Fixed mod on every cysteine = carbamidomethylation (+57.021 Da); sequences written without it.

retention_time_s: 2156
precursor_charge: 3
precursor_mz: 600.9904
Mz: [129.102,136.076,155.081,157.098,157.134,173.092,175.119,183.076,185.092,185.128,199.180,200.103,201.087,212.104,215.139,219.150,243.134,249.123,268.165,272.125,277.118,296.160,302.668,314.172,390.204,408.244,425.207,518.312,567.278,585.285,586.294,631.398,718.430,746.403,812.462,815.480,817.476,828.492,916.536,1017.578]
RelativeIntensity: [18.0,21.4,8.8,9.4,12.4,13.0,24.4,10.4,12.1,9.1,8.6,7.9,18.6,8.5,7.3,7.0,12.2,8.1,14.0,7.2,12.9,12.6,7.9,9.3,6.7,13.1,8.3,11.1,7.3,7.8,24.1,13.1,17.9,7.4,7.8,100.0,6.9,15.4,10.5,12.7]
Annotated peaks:
| m/z | ion |
|---|---|
| 175.12 | y1 |
| 518.31 | y4 |
| 631.40 | y5 |
| 718.43 | y6 |
| 815.48 | y7 |
| 408.24 | y7²⁺ |
| 916.54 | y8 |
| 1017.58 | y9 |
| 201.09 | b2 |
| 314.17 | b3 |
| 585.29 | b6 |
| 183.08 | b2-H2O |
| 296.16 | b3-H2O |
| 425.21 | b4-H2O |
| 567.28 | b6-H2O |
| 173.09 | a2 |
| 157.10 | internal-PS-CO |
| 157.13 | internal-AI-CO |
| 185.09 | internal-PS |
| 185.13 | internal-AI |
| 200.10 | internal-AQ |
| 215.14 | internal-IE-CO |
| 243.13 | internal-IE |
| 272.13 | internal-EAA |
Best candidate: EAIEAAAQTTPSLMVIR 99%
Modifications: none | Elemental formula: C77H133N21O26S | Theoretical neutral mass: 1799.9451 Da | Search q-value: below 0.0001 | From protein: Expressed conserved protein (EmuJ_000470500, A0A068Y2Z9) | Neutral mass: 1799.949 Da

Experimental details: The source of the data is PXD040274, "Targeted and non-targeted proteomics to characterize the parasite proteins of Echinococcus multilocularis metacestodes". Sample organism: Echinococcus multilocularis. Experimental condition: material: metacestode vesicle tissue; method: nanoLC C18, Q Exactive, data-dependent label-free. The proteins underwent trypsin digestion. How were the ions fragmented? By HCD.